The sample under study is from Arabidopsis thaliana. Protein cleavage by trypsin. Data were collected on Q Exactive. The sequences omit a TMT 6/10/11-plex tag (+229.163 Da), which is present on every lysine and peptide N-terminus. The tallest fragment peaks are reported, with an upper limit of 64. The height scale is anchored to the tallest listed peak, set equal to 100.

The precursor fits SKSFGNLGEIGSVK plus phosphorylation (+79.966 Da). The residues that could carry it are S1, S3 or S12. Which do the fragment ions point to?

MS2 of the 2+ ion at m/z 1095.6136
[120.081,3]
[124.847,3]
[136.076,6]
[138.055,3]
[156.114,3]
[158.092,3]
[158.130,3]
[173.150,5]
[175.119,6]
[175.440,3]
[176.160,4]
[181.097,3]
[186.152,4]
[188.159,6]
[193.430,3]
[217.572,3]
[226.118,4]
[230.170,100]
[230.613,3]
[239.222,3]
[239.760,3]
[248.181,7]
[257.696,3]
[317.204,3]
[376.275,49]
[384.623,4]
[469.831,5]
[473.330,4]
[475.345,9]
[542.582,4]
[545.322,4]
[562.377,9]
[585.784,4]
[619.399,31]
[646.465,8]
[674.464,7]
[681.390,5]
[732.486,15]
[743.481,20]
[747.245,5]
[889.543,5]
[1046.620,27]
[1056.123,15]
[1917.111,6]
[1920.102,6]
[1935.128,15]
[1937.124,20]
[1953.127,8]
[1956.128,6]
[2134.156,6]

A modification at S3 accounts for b1 at 317.204 and b2 at 674.464, whereas one at S1 does not. With the modification on S3 there is a fit to y3 at 562.377, y4 at 619.399 and y5 at 732.486; with it on S12 there is not. Result: site S3, SKS(ph)FGNLGEIGSVK.

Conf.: 99%
Explained peaks:
immonium F	120.081
whole tag	230.170
b1	317.204
y1	376.275
y2	475.345
y3	562.377
y4	619.399
a2	646.465
b2	674.464
y5	732.486
b3-H3PO4	743.481
prec-H3PO4^2+	1046.620